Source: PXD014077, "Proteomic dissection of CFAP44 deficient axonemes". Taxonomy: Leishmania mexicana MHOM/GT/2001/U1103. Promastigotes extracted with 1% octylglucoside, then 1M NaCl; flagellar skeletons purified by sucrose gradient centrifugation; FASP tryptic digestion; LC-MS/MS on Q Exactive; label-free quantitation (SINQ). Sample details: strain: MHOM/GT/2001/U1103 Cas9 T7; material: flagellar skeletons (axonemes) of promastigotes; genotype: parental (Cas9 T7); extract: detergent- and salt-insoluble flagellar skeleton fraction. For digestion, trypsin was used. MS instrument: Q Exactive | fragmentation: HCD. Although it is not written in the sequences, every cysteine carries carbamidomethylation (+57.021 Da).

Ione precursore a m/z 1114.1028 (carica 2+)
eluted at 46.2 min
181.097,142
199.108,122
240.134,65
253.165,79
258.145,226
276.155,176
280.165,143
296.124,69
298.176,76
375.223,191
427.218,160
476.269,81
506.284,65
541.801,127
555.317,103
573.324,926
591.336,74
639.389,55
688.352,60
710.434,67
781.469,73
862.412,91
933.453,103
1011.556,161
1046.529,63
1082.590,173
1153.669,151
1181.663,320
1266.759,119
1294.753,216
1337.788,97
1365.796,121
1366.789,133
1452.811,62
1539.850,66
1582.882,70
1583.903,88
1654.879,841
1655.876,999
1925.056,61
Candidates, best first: {"LRQQLAATEAVIASSDPTVEK": "very strong"}
Mods: none
Precursor error: +2.5 ppm
Intensity explained: 94%
From protein: Uncharacterized protein (LMXM_22_0730, E9AVQ7)
Protein positions: 162-182
Organism: Leishmania mexicana
Measured neutral mass: 2226.191 Da
Fragment ions:
ion	m/z
b16 13C	1655.876
y5	573.324
b16	1654.879
b11	1181.663
y2-H2O	258.145
b12	1294.753
y3	375.223
y2	276.155
b10	1082.590
b9	1011.556
PTVE internal	427.218
a11	1153.669
PTV-H2O internal	280.165
PT-H2O internal	181.097
b13 13C	1366.789
b10(2+)	541.801
PT internal	199.108
b13	1365.796
a12	1266.759
y5-H2O	555.317
y9	933.453
a13	1337.788
y8	862.412
y4	476.269
b2-NH3	253.165
PTV internal	298.176
b11(2+)	591.336
b7	781.469
b6	710.434
b15	1539.850
y10	1046.529
b14	1452.811
y6	688.352
b5	639.389